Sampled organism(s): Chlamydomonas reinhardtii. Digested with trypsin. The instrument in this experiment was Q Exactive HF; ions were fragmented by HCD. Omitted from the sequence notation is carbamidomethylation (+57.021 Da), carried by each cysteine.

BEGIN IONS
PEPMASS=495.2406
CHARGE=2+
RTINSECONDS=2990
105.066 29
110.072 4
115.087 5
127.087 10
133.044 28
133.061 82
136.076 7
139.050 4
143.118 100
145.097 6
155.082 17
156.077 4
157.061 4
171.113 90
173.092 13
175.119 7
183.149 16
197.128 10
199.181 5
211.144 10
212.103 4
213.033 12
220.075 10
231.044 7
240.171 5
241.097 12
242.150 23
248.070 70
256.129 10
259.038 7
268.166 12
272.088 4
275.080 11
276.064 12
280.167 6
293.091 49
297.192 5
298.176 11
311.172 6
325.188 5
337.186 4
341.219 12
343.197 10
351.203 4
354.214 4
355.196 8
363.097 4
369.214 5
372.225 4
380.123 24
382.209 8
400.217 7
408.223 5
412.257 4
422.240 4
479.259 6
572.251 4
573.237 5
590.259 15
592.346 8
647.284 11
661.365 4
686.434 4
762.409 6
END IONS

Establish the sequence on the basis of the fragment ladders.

The precursor is at m/z 495.2406, its charge is 2+, and its neutral mass is 988.467 Da.

Series: y; read from: C-terminus; start: water plus a proton (19.018):
y1 133.061: +114.043 = N
y2 293.091: +160.030 = C(+57.02)
y3 380.123: +87.032 = S
y5 590.259: +210.136 = a gap that may be L/I + P (this step gives no order)
y6 647.284: +57.025 = G
The last y ion falls 342.19 short of MH+, which corresponds to a gap that may be R + W (this step gives no order)

The b series is read from the N-terminus and starts from a proton (1.007):
b2 171.113: +170.106 = a gap that may be A + V, or G + L/I (this step gives no order)
b3 242.150: +71.037 = A
b4 343.197: +101.047 = T
b5 400.217: +57.020 = G

Result: [170.106]ATG[210.136]SCN, incomplete where a mass is shown.

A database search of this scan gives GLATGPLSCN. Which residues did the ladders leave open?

Gap 170.106 -> GL (170.106)
Gap 210.136 -> PL (210.137)
Whole peptide: calculated 988.465 Da, measured 988.467.

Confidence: very high
Peak labels: 133.061 -> y1, 293.091 -> y2, 380.123 -> y3, 590.259 -> y5, 647.284 -> y6, 171.113 -> b2, 242.150 -> b3, 343.197 -> b4, 400.217 -> b5, 275.080 -> y2-H2O, 276.064 -> y2-NH3, 363.097 -> y3-NH3, 572.251 -> y5-H2O, 573.237 -> y5-NH3, 325.188 -> b4-H2O, 382.209 -> b5-H2O, 479.259 -> b6-H2O, 592.346 -> b7-H2O, 143.118 -> a2, 372.225 -> a5, 127.087 -> internal GP-CO, 145.097 -> internal AT-CO, 155.082 -> internal GP, 173.092 -> internal AT, 183.149 -> internal PL-CO, 211.144 -> internal PL, 220.075 -> internal SC-CO, 248.070 -> internal SC, 256.129 -> internal TGP, 268.166 -> internal GPL, 280.167 -> internal PLS-H2O, 298.176 -> internal PLS, 355.196 -> internal GPLS, 369.214 -> internal TGPL, 133.044 -> immonium C(cam)